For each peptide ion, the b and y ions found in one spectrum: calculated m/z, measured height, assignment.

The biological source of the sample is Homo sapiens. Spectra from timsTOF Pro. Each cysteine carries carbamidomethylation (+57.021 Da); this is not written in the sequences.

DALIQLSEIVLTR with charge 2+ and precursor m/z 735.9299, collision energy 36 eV
(276.167,57.6) (y2), (300.155,98.9) (b3), (389.251,31.5) (y3), (413.239,59.8) (b4), (488.319,22.8) (y4), (541.298,79.3) (b5),
(601.403,58.7) (y5), (654.382,48.9) (b6), (730.446,10.9) (y6), (741.414,12.0) (b7), (817.478,66.3) (y7), (870.457,31.5) (b8),
(930.562,100.0) (y8), (1058.620,87.0) (y9), (1171.704,10.9) (y10)

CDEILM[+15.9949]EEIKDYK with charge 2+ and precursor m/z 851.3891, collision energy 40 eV
(276.065,32.9) (b2), (310.176,21.9) (y2), (405.107,100.0) (b3), (425.203,18.7) (y3), (518.192,20.8) (b4), (553.298,12.0) (y4),
(631.276,20.8) (b5), (666.382,25.4) (y5), (778.311,22.3) (b6), (795.425,17.7) (y6), (907.354,25.4) (b7), (924.467,9.5) (y7),
(1036.396,16.6) (b8), (1071.503,15.9) (y8), (1184.587,17.3) (y9), (1297.671,14.1) (y10), (1555.666,7.8) (b12)

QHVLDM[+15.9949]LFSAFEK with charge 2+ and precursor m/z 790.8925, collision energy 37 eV
(266.125,75.5) (b2), (276.155,69.4) (y2), (365.193,56.1) (b3), (423.224,58.2) (y3), (478.277,46.9) (b4), (494.261,39.8) (y4),
(581.293,51.0) (y5), (593.304,25.5) (b5), (728.361,100.0) (y6), (841.445,14.3) (y7), (988.481,10.2) (y8), (1000.492,57.1) (b8),
(1103.508,73.5) (y9), (1216.592,58.2) (y10), (1315.660,10.2) (y11)

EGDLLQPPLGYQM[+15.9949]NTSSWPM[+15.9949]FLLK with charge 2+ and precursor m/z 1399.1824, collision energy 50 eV
(373.281,32.4) (y3), (415.182,8.5) (b4), (528.266,26.8) (b5), (656.325,100.0) (b6), (753.378,20.4) (b7), (764.438,66.2) (y6),
(850.430,31.0) (b8), (963.515,26.0) (b9), (1020.536,7.7) (b10), (1037.549,26.8) (y8), (1183.599,9.2) (b11), (1339.672,16.2) (y11),
(1486.707,21.8) (y12), (1614.766,7.7) (y13)